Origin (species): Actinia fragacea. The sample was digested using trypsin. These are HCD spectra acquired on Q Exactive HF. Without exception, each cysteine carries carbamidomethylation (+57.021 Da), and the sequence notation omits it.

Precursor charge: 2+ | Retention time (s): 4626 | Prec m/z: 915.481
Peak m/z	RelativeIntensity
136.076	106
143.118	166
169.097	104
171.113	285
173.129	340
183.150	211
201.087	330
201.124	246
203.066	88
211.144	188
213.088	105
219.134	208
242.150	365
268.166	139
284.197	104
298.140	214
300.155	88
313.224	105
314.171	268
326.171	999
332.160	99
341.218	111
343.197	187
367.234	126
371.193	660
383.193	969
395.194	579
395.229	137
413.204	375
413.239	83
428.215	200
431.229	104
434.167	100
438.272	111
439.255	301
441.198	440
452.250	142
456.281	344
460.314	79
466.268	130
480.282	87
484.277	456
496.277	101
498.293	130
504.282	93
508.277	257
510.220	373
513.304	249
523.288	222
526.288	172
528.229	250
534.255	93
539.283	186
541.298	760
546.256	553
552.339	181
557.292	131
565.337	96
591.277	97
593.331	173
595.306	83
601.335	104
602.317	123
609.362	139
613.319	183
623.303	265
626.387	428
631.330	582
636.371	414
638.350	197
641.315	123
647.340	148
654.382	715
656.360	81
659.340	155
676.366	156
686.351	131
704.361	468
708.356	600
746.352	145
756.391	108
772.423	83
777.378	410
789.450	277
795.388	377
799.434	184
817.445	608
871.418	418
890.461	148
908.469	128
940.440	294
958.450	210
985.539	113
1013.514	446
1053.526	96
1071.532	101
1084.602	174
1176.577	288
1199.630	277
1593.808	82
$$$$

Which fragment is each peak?
219.13 = y2+; 631.33 = y6+; 746.35 = y7+; 1013.51 = y10+; 1176.58 = y11+; 171.11 = b2+; 242.15 = b3+; 371.19 = b4+; 484.28 = b5+; 541.30 = b6+; 654.38 = b7+; 817.45 = b8+; 985.54 = b10+; 1084.60 = b11+; 1199.63 = b12+; 201.12 = y2-H2O+; 613.32 = y6-H2O+; 466.27 = b5-H2O+; 523.29 = b6-H2O+; 636.37 = b7-H2O+; 799.43 = b8-H2O+; 1593.81 = b16-H2O+; 143.12 = a2+; 343.20 = a4+; 456.28 = a5+; 513.30 = a6+; 626.39 = a7+; 789.45 = a8+; 268.17 = internal PAV; 284.20 = internal LGI; 300.16 = internal ELG; 314.17 = internal IAE; 326.17 = internal DPL; 332.16 = internal YPA; 383.19 = internal PAVD; 413.20 = internal PLDS; 413.24 = internal ELGI; 431.23 = internal GIYP; 441.20 = internal DPLD; 526.29 = internal PLDSI; 593.33 = internal PAVDPL; 136.08 = Imm-Y

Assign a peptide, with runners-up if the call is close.
1. GIAELGIYPAVDPLDSIS: very high, 99%

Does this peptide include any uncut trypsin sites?
No.

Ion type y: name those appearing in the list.
y2, y6, y7, y10 and y11.

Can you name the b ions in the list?
b2, b3, b4, b5, b6, b7, b8, b10, b11 and b12.